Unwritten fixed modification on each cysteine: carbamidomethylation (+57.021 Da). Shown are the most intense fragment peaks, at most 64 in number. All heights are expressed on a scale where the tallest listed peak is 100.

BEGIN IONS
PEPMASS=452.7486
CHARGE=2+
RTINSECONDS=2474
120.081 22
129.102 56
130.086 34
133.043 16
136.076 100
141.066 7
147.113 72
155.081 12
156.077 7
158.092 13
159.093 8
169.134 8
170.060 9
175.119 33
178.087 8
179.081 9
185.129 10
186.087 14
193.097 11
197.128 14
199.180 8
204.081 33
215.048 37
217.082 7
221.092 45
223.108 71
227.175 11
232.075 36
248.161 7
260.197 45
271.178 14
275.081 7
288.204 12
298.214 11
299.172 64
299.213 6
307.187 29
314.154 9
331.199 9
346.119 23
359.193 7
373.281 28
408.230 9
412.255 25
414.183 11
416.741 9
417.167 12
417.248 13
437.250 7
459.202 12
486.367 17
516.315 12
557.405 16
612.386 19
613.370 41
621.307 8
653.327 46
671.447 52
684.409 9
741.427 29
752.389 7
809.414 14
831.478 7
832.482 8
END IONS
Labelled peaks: y1 175.119 | y2 288.204 | y3 417.248 | y4 516.315 | y5 613.370 | y5(2+) 307.187 | y6 684.409 | y7 741.427 | b2 221.092 | y1-NH3 158.092 | y2-NH3 271.178 | a2 193.097 | immonium Y 136.076
Ranking:
* YGAPVELR 0.99
Calculated mass: 903.4814 Da
Mass error: +1.4 ppm
Explained intensity: 26%
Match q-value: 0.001
Source protein: AAA ATPase afg3 (AFG3, A0ABP0D944)
Probably co-isolated: ACNALLLK, charge 2, m/z 451.76; its peaks: y1 147.113 | b2 232.075 | y2 260.197 | b3 346.119 | y3 373.281 | y4 486.367 | y5 557.405 | y6 671.447 | y7 831.478

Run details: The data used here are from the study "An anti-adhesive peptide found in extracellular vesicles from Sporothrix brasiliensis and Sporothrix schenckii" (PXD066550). The analysed material came from Sporothrix sp. Enzyme: trypsin. The peptide ions were fragmented by HCD; the mass spectrometer was Orbitrap Exploris 480.